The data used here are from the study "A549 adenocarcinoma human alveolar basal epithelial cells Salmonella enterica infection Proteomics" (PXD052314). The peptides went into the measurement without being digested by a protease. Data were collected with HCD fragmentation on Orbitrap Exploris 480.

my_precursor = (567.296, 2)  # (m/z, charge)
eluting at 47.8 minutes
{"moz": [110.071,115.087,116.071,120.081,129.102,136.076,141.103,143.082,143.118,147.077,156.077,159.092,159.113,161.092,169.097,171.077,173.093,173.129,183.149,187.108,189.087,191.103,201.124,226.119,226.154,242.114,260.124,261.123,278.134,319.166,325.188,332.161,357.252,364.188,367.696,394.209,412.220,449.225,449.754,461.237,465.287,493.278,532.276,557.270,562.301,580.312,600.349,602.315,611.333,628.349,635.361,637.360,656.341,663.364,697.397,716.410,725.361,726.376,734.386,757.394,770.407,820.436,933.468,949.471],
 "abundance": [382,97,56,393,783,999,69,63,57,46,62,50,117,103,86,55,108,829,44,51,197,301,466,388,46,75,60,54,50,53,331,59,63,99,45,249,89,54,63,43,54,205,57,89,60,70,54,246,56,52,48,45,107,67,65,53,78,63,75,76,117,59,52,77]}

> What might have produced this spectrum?
SIYPAPQVSTA
Estimated confidence: 0.99
Alternative assignments: -

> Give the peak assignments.
191.10 (y2), 278.13 (y3), 602.32 (y6), 770.41 (y8), 933.47 (y9), 201.12 (b2), 364.19 (b3), 461.24 (b4), 532.28 (b5), 757.39 (b7), 173.09 (y2-H2O), 260.12 (y3-H2O), 173.13 (a2), 325.19 (internal PQV), 332.16 (internal YPA), 394.21 (internal PAPQ), 412.22 (internal PQVS), 493.28 (internal PAPQV), 580.31 (internal PAPQVS), 136.08 (immonium Y)

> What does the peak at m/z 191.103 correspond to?
At m/z 191.103 the ion is y2, which denotes the last 2 residues (TA), charge 1+.